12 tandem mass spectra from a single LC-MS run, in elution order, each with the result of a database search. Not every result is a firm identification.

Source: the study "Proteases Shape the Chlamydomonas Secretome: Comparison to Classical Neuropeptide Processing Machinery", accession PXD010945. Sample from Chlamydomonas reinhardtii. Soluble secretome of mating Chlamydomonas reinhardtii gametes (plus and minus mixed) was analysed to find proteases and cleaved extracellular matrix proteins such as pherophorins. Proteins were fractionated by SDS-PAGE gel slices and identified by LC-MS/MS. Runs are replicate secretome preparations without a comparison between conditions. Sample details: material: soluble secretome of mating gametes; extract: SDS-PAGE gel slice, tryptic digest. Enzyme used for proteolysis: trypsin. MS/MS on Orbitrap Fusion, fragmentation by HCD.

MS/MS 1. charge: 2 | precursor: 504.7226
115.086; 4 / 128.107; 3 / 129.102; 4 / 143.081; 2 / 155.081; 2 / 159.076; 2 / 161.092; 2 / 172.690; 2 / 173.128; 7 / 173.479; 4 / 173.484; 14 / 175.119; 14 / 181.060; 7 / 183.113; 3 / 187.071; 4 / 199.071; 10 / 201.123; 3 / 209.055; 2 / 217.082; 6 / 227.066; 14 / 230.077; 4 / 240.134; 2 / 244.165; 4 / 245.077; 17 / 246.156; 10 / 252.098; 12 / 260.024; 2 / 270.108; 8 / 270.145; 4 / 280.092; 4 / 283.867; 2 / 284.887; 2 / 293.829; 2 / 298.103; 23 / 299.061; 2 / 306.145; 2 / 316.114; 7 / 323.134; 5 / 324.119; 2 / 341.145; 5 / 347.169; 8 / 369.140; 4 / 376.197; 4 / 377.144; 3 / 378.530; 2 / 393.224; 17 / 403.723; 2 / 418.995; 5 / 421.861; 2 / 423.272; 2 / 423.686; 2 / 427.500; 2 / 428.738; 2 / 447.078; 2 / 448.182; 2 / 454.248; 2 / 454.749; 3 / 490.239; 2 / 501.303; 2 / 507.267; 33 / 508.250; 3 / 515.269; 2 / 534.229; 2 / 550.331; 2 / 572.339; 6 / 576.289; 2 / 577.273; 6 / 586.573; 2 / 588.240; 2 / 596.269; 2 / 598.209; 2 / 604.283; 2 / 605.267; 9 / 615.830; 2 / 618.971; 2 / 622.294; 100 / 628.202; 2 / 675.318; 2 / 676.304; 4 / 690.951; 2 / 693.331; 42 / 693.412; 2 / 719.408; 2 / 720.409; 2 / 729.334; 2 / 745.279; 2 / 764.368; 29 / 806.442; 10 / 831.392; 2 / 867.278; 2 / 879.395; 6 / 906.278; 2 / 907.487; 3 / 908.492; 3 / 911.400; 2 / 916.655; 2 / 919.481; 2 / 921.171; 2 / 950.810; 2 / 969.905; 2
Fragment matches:
115.086 → internal-AA-CO
143.081 → internal-AA
159.076 → internal-DA-CO
175.119 → y1
187.071 → internal-DA
217.082 → a2
227.066 → b2-H2O
230.077 → internal-N[Deamidated]N
245.077 → b2
246.156 → y2
298.103 → b3-H2O
316.114 → b3
347.169 → y6++
369.140 → b4-H2O
376.197 → y3-NH3
377.144 → internal-N[Deamidated]NF
393.224 → y3
448.182 → internal-AN[Deamidated]NF
490.239 → y4-NH3
507.267 → y4
598.209 → b6-H2O
605.267 → y5-NH3
622.294 → y5
676.304 → y6-NH3
693.331 → y6
745.279 → b7-H2O
764.368 → y7
879.395 → y8
Candidates:
1. EDAAN[Deamidated]NFAR: fair
2. EDAANN[Deamidated]FAR: speculative
The fragments leave the site open.

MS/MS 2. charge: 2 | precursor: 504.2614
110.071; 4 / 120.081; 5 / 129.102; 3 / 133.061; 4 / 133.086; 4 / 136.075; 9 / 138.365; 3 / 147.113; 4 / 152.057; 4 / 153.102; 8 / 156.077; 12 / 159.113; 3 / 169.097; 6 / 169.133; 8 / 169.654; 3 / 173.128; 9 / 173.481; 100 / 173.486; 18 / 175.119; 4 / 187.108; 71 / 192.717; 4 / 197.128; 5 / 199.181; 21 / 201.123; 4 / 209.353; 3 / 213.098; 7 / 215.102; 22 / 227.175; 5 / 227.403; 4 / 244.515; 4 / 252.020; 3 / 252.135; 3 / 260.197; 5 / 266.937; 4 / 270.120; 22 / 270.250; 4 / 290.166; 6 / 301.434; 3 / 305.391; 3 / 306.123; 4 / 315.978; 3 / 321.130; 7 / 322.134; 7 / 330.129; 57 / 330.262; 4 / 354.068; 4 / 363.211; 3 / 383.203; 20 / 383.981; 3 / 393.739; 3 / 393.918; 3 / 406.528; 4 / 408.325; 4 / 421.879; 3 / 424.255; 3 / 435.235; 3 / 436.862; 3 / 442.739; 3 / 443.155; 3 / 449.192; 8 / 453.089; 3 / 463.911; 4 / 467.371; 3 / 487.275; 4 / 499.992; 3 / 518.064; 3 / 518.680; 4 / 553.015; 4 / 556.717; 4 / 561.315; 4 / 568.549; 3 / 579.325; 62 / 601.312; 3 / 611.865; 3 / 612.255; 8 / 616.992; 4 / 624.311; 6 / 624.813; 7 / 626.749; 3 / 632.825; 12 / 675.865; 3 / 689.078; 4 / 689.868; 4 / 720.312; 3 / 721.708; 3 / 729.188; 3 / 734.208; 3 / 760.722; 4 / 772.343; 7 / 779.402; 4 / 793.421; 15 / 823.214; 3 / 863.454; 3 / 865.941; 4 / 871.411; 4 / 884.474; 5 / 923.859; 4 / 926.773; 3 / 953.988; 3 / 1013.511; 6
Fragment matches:
110.071 → immonium H
156.077 → y1
187.108 → a2
213.098 → y2
215.102 → b2
270.120 → y3
290.166 → y6++
330.129 → b3
383.203 → y4
424.255 → internal-PVIGG
579.325 → y6
793.421 → y8
Candidates:
1. DVDVPVIGGH: firm
Protein: malate dehydrogenase (MDH2, P93106)
Protein's organism: Chlamydomonas reinhardtii
Stretches of unproven order: D1-V2, P5-V6

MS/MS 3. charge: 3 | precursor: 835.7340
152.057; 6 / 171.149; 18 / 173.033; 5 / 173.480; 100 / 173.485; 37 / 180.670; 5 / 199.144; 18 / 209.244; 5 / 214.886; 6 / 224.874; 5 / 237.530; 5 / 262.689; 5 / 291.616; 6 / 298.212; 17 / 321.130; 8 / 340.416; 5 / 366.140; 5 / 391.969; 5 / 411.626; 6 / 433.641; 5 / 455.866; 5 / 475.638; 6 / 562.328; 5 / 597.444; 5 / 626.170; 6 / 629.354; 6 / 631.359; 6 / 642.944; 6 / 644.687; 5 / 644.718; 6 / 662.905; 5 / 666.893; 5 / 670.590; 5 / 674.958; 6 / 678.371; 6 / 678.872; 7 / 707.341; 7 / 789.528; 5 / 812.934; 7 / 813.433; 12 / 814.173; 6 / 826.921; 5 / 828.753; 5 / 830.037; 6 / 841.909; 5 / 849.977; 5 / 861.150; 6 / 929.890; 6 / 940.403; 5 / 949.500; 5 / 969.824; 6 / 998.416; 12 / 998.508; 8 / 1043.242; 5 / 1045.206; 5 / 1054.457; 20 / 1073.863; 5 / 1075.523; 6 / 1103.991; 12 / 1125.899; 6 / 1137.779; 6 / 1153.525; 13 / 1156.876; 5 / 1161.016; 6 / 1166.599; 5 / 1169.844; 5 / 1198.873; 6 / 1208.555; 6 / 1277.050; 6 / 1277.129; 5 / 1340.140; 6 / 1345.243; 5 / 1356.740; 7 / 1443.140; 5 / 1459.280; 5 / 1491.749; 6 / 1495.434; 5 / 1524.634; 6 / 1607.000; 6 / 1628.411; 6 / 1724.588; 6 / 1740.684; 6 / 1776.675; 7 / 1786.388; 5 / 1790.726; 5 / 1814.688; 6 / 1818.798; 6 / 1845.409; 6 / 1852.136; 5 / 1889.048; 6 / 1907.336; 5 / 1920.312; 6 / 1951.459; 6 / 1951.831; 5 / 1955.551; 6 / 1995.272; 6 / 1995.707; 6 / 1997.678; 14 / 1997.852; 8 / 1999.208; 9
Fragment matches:
171.149 → a2
199.144 → b2
298.212 → b3
707.341 → y6
940.403 → y16++
1054.457 → y18++
1103.991 → y19++
1153.525 → y20++
Candidates:
1. VVVVIDDEDRENEGDLIM[Oxidation]NADK via the M+1 peak: tentative

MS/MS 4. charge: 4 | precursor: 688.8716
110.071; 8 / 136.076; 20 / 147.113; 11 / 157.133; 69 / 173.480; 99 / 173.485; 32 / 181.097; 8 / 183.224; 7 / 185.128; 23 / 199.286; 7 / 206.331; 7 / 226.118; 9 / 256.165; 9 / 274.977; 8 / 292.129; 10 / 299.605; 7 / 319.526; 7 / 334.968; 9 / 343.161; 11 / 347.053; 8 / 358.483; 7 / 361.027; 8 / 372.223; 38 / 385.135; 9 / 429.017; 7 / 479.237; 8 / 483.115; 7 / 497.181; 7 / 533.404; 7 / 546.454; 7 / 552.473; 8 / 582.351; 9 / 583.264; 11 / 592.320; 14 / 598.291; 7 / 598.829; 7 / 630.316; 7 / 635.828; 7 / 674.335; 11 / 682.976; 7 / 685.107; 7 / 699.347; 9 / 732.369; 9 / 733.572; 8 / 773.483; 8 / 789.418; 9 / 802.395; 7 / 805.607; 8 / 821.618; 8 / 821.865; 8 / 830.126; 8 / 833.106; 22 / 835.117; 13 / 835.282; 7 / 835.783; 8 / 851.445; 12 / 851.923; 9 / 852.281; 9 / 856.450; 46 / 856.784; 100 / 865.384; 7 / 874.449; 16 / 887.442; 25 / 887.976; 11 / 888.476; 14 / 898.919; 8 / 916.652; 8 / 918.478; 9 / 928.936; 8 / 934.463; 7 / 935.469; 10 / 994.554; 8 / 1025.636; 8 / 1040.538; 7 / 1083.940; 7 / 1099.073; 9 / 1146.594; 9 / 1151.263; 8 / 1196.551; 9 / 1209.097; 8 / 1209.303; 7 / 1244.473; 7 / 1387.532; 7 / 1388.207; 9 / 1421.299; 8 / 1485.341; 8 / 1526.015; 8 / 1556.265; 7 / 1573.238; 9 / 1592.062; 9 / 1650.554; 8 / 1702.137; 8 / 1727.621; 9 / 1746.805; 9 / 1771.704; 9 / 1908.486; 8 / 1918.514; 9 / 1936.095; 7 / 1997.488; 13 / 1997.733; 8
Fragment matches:
110.071 → immonium H
147.113 → y1
157.133 → a2
185.128 → b2
256.165 → b3
372.223 → y3
592.320 → y16+++
856.450 → y23+++
856.784 → y23+++ M+1
887.976 → y16++
888.476 → y16++ M+1
898.919 → b17-NH3++
1025.636 → y9
Candidates:
1. AIAIM[Oxidation]NHPIPNTDNAHSVQIILPQK via the M+1 peak: tentative

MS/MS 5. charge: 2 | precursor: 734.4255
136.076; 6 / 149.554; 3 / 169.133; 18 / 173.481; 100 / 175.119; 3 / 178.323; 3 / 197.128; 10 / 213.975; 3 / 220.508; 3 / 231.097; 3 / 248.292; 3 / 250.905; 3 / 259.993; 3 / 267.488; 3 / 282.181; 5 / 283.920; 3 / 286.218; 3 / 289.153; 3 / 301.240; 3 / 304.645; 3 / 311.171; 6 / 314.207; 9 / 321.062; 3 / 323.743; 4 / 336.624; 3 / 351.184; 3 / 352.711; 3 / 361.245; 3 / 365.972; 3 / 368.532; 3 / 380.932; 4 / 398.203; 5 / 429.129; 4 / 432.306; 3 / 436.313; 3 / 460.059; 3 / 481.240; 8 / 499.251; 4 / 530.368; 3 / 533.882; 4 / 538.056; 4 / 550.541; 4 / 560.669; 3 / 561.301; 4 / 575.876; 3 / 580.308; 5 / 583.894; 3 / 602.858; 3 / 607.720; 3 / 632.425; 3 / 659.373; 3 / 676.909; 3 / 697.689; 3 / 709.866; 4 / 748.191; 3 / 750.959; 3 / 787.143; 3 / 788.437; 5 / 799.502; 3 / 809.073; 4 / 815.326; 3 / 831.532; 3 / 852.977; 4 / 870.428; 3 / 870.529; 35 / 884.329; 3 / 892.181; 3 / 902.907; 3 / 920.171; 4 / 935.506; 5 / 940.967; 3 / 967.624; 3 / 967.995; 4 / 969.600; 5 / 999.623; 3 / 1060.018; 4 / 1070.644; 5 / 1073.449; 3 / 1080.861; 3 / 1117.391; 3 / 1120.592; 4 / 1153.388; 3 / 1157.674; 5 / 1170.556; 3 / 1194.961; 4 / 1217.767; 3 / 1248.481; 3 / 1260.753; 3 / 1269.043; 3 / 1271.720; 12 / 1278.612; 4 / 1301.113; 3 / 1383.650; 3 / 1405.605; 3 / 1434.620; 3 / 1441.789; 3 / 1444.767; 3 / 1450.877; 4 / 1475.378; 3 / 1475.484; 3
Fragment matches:
169.133 → a2
197.128 → b2
282.181 → internal-PIA
311.171 → b3
361.245 → y3
398.203 → b4
481.240 → b5-H2O
499.251 → b5
580.308 → b6-H2O
870.529 → y8
969.600 → y9
1070.644 → y10
1157.674 → y11
1271.720 → y12
Candidates:
1. PVNSTVPIAVETLK: good
Protein: malate dehydrogenase (MDH2, P93106)
Protein's organism: Chlamydomonas reinhardtii
Stretches of unproven order: P1-V2, P7-E11, T12-K14

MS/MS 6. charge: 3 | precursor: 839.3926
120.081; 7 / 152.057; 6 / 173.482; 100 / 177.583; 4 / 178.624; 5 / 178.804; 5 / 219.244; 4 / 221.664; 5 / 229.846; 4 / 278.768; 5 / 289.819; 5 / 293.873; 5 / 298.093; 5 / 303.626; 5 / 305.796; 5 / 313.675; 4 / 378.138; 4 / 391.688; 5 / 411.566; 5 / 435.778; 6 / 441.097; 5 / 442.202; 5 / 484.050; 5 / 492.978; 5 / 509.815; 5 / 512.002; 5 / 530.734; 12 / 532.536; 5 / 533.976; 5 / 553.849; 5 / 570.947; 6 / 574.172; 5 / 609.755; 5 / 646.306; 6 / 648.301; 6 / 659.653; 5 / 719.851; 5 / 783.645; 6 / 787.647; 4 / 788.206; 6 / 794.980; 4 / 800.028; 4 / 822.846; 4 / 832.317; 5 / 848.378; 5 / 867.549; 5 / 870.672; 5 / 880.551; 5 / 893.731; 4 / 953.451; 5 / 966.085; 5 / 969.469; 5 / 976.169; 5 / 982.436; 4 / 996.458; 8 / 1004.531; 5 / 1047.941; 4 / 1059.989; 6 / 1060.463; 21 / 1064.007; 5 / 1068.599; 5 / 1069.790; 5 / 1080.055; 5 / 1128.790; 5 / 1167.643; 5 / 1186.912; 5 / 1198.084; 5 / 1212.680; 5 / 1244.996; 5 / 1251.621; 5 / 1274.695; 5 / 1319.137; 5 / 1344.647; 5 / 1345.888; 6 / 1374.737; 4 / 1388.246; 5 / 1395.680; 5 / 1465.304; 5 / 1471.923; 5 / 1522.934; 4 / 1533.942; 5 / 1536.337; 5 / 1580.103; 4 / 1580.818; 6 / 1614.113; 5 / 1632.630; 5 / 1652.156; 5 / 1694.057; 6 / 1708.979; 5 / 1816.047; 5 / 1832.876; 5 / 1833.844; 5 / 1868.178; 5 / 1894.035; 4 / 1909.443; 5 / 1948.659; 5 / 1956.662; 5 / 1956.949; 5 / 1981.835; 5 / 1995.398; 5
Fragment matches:
120.081 → immonium F
530.734 → y10++
646.306 → b13-NH3++
648.301 → y6
719.851 → b14-NH3++
848.378 → y8
953.451 → b9
996.458 → y10-CH4SO
1060.463 → y10
1251.621 → b12
Candidates:
1. LAMEHASVNLGQGFPDAEGPEAM[Oxidation]K via the M+1 peak: tentative

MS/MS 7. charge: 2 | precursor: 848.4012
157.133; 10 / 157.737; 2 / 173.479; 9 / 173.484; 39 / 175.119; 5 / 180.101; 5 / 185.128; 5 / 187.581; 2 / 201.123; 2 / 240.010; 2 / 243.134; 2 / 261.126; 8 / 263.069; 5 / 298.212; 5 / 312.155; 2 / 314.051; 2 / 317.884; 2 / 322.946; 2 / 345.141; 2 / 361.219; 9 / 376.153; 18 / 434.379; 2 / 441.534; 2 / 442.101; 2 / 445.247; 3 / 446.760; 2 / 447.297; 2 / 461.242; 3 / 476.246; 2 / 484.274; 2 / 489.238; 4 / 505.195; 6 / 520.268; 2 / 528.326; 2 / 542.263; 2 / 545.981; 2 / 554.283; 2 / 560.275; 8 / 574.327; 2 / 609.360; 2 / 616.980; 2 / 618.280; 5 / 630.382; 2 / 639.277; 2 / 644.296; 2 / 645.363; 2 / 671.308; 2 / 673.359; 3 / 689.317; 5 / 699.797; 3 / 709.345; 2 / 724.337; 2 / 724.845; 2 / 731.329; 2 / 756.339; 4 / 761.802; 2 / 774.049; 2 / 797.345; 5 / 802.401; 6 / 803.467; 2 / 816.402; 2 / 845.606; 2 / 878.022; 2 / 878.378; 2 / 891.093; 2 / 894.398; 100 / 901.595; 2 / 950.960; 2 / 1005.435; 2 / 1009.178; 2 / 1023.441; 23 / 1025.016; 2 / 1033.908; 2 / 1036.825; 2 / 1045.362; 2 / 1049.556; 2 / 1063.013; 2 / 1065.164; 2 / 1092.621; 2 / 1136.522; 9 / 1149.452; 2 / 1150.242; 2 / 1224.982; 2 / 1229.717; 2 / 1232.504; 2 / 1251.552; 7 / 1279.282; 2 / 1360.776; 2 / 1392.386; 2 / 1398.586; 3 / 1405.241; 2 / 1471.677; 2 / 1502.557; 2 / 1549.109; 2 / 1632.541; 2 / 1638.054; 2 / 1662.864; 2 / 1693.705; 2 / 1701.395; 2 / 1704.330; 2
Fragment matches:
157.133 → a2
175.119 → y1
185.128 → b2
243.134 → internal-LE
261.126 → internal-LM[Oxidation]
263.069 → internal-M[Oxidation]D
298.212 → b3
361.219 → y3
376.153 → internal-LM[Oxidation]D
445.247 → b4
476.246 → y4
489.238 → internal-ILM[Oxidation]D
505.195 → internal-M[Oxidation]DLE
542.263 → b5-H2O
560.275 → b5
609.360 → b6-CH4SO
639.277 → y5
645.363 → a6
673.359 → b6
699.797 → y12++
724.337 → y13-CH4SO++
724.845 → y13-CH4SO++ M+1
756.339 → y13++
797.345 → y7
802.401 → b7
816.402 → prec-CH4SO++
894.398 → y8
1005.435 → y9-H2O
1023.441 → y9
1136.522 → y10
1251.552 → y11
1398.586 → y12
Candidates:
1. AILM[Oxidation]DLEPGTM[Dioxidation]DSVR: good
Protein: Tubulin beta-1/beta-2 chain (TUBB1, P04690)
Protein's organism: Chlamydomonas reinhardtii
Stretches of unproven order: A1-I2, G9-T10, S13-V14

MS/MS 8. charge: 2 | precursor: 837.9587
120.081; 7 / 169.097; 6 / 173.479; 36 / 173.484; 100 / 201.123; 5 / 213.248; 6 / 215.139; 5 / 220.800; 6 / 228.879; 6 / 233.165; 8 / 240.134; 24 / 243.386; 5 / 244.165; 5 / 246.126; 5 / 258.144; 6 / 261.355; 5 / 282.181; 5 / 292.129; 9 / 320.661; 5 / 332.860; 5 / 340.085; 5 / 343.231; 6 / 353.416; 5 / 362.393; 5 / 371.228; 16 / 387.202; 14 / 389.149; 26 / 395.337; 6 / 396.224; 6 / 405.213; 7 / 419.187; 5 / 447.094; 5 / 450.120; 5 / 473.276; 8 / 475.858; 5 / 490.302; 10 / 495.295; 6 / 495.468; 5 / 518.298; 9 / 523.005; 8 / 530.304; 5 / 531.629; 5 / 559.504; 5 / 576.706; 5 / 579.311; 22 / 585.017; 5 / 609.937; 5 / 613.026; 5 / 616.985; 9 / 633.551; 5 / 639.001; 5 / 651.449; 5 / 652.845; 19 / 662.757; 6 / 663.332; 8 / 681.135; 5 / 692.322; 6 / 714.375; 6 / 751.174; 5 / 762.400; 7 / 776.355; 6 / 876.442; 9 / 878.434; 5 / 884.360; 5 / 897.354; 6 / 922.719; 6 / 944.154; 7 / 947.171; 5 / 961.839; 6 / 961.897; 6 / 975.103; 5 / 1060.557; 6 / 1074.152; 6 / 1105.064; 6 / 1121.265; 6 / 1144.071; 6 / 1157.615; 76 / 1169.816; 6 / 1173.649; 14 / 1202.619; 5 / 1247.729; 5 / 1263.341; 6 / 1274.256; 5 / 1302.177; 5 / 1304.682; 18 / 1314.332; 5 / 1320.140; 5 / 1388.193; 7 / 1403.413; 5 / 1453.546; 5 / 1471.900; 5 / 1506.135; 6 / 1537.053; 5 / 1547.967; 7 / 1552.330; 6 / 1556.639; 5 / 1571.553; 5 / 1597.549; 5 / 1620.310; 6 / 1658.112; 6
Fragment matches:
120.081 → immonium F
240.134 → b3-H2O
258.144 → b3
282.181 → internal-PAI
343.231 → a4
371.228 → b4
396.224 → internal-PAIN
490.302 → a5
495.295 → internal-PAINV
518.298 → b5
579.311 → y11++
652.845 → y12++
663.332 → y6
762.400 → y7
876.442 → y8
1060.557 → y10
1157.615 → y11
1304.682 → y12
Candidates:
1. GSLLFPAINVNDSVTK: good
Protein: Adenosylhomocysteinase (CHLRE_03g204250v5, A8IXE0)
Protein's organism: Chlamydomonas reinhardtii
Stretches of unproven order: G1-L3, A7-I8, N11-K16

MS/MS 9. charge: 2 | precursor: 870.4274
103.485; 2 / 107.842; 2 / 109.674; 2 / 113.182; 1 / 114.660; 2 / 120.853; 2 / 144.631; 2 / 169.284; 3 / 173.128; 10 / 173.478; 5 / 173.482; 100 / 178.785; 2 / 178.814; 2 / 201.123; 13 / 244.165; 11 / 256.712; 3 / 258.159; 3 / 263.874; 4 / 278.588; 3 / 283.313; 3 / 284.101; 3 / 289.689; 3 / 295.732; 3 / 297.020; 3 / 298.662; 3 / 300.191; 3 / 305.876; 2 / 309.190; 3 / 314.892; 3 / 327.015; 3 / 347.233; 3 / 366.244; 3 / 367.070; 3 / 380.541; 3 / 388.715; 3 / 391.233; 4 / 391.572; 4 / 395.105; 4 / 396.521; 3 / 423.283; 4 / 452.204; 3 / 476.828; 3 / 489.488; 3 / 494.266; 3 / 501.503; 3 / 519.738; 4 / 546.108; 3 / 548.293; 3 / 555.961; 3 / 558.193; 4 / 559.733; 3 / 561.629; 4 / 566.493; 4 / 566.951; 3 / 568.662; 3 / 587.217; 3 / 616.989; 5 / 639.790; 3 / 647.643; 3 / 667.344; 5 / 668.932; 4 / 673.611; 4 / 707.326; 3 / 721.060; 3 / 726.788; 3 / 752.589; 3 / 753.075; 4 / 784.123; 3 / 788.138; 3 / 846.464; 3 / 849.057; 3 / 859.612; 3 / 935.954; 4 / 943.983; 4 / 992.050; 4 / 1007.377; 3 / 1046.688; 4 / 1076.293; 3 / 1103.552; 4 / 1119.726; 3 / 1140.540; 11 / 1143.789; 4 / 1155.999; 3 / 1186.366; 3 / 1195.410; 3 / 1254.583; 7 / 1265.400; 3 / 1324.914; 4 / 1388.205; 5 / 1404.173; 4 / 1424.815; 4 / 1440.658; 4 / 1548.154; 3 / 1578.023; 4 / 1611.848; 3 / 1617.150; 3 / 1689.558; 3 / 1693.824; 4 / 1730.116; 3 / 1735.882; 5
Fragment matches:
173.128 → a2
201.123 → b2
244.165 → y2
300.191 → b3
391.233 → y3
667.344 → y5
1140.540 → y10
1254.583 → y11
1440.658 → y12
Candidates:
1. TVVWNGP[Oxidation]M[Oxidation]GVFEFPK: speculative

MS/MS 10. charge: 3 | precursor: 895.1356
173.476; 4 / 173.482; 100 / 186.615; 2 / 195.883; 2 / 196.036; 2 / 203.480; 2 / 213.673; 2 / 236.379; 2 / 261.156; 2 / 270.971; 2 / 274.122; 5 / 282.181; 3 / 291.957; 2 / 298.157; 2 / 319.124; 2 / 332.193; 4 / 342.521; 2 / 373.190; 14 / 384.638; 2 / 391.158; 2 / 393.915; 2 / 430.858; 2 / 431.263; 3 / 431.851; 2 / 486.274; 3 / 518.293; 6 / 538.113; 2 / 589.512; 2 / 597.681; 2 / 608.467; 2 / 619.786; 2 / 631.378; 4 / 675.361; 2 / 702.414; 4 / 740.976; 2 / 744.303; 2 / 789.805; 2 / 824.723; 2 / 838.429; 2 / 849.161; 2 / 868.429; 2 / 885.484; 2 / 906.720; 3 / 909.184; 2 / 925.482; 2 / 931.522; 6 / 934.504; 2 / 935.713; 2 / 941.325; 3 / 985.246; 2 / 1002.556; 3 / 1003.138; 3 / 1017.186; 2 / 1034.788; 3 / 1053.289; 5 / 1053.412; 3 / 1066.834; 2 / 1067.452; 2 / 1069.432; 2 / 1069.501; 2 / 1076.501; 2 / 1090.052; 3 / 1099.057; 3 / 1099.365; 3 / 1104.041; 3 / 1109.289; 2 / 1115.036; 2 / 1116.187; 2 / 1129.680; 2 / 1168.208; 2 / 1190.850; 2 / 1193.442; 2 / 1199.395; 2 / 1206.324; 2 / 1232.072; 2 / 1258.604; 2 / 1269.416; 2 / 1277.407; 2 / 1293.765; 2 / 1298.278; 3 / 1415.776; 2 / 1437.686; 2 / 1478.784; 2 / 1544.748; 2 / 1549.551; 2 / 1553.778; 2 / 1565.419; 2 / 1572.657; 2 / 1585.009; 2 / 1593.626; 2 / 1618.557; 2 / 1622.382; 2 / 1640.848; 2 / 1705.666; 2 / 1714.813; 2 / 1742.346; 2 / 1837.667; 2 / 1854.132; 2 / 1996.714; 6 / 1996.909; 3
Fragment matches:
261.156 → y3
274.122 → b2
332.193 → y4
373.190 → b3
431.263 → y5
486.274 → b4
518.293 → y6
631.378 → y7
702.414 → y8
925.482 → b9
931.522 → y10
1002.556 → y11
1090.052 → y23-H2O++
1099.057 → y23++
Candidates:
1. IC[Carbamidomethyl]VLPGDGIGPEIMEVATQALSVAGGK via the M+1 peak: good
Protein: 3-isopropylmalate dehydrogenase (CHLRE_07g325400v5, A8I7N8)
Protein's organism: Chlamydomonas reinhardtii
Stretches of unproven order: I1-C2, P5-I9, G10-V16, T18-Q19, G25-K27

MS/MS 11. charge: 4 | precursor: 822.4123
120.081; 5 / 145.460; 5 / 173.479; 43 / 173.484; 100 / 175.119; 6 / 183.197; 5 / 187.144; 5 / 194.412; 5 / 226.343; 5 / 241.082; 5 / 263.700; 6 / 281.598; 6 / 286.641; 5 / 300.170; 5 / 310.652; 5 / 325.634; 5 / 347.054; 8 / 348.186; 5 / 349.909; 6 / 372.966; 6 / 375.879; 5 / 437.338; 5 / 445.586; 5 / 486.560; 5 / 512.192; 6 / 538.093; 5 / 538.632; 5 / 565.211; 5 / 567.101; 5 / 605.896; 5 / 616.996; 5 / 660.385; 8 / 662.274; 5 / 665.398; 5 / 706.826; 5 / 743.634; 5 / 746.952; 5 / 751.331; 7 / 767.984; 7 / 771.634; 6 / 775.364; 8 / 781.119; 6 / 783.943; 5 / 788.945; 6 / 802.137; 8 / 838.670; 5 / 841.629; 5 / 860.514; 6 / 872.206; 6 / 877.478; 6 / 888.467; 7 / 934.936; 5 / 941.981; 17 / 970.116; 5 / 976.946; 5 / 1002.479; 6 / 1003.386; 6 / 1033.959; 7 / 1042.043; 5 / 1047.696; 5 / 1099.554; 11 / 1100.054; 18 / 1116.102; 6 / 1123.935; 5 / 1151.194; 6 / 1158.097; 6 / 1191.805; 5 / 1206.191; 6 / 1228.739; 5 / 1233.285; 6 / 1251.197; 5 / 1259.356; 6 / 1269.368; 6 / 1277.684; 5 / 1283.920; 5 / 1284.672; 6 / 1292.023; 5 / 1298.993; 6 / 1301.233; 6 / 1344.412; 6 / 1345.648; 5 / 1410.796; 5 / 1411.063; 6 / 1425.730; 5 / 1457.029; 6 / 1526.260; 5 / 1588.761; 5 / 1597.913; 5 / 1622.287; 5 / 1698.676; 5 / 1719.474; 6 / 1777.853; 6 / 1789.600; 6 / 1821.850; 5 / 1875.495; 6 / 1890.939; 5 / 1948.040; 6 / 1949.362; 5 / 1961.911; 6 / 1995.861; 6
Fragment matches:
120.081 → immonium F
175.119 → y1
660.385 → y5
662.274 → b6
775.364 → b7
941.981 → y16++
1042.043 → y18++
1099.554 → y19++
1100.054 → y19++ M+1
Candidates:
1. QAFDEAIAELDSLGEESYKDSTLIMQLLR via the M+1 peak: fair

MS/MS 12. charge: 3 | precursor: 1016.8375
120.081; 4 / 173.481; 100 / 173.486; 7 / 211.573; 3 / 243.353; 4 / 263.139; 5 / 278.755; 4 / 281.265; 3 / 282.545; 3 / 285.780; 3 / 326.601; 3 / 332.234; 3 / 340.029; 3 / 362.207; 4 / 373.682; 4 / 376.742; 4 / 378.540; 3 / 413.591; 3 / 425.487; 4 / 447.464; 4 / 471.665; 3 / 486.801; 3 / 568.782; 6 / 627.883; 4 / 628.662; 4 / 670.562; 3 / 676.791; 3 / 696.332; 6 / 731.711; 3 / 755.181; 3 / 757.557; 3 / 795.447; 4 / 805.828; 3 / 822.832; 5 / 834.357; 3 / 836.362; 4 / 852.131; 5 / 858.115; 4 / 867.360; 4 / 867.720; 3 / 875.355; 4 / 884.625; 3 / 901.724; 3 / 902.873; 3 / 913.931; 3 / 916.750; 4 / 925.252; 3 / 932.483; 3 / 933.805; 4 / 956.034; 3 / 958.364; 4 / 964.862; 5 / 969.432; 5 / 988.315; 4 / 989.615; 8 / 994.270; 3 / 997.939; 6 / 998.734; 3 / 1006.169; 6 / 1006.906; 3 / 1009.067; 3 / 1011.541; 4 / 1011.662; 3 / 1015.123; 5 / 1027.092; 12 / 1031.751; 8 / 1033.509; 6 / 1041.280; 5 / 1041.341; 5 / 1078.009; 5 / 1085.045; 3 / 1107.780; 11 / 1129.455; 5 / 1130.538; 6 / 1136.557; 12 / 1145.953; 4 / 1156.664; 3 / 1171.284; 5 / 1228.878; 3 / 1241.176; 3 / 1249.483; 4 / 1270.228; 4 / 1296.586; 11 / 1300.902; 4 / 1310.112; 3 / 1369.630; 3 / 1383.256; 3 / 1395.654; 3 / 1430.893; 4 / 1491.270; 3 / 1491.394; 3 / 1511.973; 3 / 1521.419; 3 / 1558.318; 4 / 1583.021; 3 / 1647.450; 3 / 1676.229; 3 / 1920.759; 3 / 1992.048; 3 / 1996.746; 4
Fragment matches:
120.081 → immonium F
263.139 → b2
362.207 → b3
568.782 → y10++
696.332 → y6
932.483 → b7
1011.541 → b8-H2O
1136.557 → y10
1296.586 → y11
1395.654 → y12
Candidates:
1. YVVLFFYPLDFTFVC[Carbamidomethyl]PTEITAFSDR via the M+1 peak: good
Stretches of unproven order: Y1-V2, L4-Y7, P8-F13, P16-I19, T20-R25